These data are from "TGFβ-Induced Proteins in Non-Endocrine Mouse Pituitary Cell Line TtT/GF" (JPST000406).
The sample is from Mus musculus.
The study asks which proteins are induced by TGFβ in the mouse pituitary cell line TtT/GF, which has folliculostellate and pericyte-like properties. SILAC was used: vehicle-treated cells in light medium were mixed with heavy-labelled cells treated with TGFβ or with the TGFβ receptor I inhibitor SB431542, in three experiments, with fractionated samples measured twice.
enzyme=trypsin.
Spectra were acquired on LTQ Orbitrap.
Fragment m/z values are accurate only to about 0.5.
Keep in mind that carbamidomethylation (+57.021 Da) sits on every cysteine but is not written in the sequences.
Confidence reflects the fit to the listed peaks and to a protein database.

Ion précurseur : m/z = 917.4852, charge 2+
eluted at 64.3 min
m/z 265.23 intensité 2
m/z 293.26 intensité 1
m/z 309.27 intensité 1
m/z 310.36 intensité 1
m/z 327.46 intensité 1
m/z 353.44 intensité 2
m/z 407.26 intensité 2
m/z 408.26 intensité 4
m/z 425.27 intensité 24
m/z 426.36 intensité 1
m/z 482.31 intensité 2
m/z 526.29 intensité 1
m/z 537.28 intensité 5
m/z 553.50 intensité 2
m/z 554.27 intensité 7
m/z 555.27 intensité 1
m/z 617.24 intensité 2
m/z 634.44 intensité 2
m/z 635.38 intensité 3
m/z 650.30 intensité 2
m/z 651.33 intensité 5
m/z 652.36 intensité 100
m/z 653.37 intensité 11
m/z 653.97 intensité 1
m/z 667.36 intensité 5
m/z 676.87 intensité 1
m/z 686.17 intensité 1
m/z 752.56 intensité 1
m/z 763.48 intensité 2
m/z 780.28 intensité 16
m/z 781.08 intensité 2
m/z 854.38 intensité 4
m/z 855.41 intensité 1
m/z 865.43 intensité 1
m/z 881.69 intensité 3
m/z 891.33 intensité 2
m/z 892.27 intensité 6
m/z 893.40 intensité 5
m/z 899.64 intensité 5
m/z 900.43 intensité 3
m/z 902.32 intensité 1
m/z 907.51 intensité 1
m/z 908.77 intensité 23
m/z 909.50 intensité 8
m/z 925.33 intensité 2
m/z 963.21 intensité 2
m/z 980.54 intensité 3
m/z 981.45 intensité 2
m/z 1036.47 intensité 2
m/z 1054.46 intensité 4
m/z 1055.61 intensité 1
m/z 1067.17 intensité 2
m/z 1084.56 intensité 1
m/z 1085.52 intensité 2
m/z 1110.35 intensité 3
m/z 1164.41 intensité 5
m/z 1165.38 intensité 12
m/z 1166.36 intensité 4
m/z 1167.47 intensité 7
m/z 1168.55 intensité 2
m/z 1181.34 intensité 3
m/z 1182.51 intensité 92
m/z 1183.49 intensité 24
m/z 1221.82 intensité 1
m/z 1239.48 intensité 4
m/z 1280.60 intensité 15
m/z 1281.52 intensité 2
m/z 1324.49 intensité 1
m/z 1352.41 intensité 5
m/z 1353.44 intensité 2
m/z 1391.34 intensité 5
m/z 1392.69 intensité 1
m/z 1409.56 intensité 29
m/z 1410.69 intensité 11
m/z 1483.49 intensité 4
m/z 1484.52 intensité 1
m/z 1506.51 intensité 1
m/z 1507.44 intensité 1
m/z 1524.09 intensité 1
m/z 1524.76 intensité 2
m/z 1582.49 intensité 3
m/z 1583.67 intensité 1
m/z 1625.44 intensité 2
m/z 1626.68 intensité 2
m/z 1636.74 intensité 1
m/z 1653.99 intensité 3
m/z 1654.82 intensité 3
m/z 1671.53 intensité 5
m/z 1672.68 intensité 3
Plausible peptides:
* R[Label:13C(6)]FDEILEASDGIMVAR[Label:13C(6)] (very high)
Modified residues: a heavy SILAC label on R1 and a heavy SILAC label on R16; Molecular formula: C66[13C]12H128N22O26S; Calculated mass: 1832.9493 Da; Share of listed intensity explained: 78%; Backbone bonds with an ion: 11 of 15; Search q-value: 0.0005; Protein match: Pyruvate kinase PKM (Pkm, P52480); Residues: 279-294; Protein's organism: Mus musculus; Order not shown by the fragments: R1-F2, S9-D10, V14-R16
Assignments: y6 652.36; b10 1182.51; y13 1409.56; b3 425.27; b10+i 1183.49; b6 780.28; y12 1280.60; b10-NH3 1165.38; y6+i 653.37; y13+i 1410.69; b7 909.50; y11 1167.47; b4 554.27; b7-NH3 892.27; b4-NH3 537.28; b5 667.36; b12 1352.41; b10-H2O 1164.41; b3-NH3 408.26; b10-NH3+i 1166.36; y8 854.38; b13 1483.49; y10 1054.46; b11 1239.48; y6-NH3 635.38; b8 980.54; y6-H2O 634.44; y14 1524.76; y12+i 1281.52; b5-NH3 650.30; b3-H2O 407.26; b12+i 1353.44; b8+i 981.45; y11+i 1168.55; b3+i 426.36; y10+i 1055.61; y8+i 855.41; b4+i 555.27; b13+i 1484.52